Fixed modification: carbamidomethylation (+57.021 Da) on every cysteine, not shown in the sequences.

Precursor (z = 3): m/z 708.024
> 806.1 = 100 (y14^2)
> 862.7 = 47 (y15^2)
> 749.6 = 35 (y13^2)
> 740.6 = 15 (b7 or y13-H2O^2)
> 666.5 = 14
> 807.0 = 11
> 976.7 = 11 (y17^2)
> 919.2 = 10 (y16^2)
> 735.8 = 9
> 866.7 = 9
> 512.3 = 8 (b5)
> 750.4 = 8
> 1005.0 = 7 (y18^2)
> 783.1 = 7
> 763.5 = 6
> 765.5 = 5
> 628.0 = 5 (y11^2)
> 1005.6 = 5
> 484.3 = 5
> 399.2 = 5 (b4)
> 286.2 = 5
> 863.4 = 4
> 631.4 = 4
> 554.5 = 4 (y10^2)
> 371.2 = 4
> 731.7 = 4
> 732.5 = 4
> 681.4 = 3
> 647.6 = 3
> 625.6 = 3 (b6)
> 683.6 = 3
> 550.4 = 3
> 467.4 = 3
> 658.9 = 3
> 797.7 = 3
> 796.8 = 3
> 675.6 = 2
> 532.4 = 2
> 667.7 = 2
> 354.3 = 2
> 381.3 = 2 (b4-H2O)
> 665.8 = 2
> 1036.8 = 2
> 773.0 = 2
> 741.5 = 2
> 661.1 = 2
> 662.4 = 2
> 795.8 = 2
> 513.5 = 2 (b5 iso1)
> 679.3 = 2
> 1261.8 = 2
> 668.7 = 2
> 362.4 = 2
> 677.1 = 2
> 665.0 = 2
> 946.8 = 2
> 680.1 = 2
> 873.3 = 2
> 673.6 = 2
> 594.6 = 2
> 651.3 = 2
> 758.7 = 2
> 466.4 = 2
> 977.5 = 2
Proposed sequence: LGDLLIS[+27.9949]QFSGSNAEQMRK
Est. probability: 80%

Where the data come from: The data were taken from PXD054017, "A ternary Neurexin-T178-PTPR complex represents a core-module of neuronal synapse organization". The study's record names Mus musculus and Rattus norvegicus. The sample: material: brain membrane fraction; genotype: NRX3 knockout; treatment: affinity purification with anti-NRX3; method: Orbitrap Elite, CID top10. Proteins were subjected to digestion with trypsin. Fragmented using CID. The fragment scans are low resolution (about ±0.5 m/z).